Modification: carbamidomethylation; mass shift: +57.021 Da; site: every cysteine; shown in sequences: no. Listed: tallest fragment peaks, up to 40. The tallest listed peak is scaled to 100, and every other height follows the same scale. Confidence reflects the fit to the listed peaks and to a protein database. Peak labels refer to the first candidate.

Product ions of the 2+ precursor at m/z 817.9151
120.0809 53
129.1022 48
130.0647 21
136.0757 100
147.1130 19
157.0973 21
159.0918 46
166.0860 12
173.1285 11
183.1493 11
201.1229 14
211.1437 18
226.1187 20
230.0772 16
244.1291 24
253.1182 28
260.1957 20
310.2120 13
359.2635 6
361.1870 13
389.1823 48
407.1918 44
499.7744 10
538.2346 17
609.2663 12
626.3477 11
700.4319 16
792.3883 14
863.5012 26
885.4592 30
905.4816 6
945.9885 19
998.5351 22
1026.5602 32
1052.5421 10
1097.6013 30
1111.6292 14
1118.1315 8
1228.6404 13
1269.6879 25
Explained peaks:
a1 129.10
imm Y 136.08
y1 147.11
b1 157.10
b2-H2O 226.12
b2 244.13
y2 260.20
y3 359.26
b3-H2O 389.18
b3 407.19
b4 538.23
b5 609.27
y6 700.43
y7 863.50
y8 1026.56
y9 1097.60
y10 1228.64
Putative peptide: (+43.01)-LSYMAYYNNLVLK - probable, 90%
Mods: carbamylation on the N-terminus; Formula: C76H115N17O21S; Mass error: -1.1 ppm; Share of listed intensity explained: 54%; Protein match: Vitellogenin (NEMVEDRAFT_v1g205229, A7S177); Location: 677-689; Protein's organism: Nematostella vectensis; Order not shown by the fragments: N8-L10

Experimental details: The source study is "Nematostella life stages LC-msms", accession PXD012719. Derived from Nematostella vectensis. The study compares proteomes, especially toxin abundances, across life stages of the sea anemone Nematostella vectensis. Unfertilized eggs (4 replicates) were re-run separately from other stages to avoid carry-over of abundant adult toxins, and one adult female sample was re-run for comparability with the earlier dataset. The proteins underwent trypsin digestion. MS/MS on Q Exactive, fragmentation by HCD.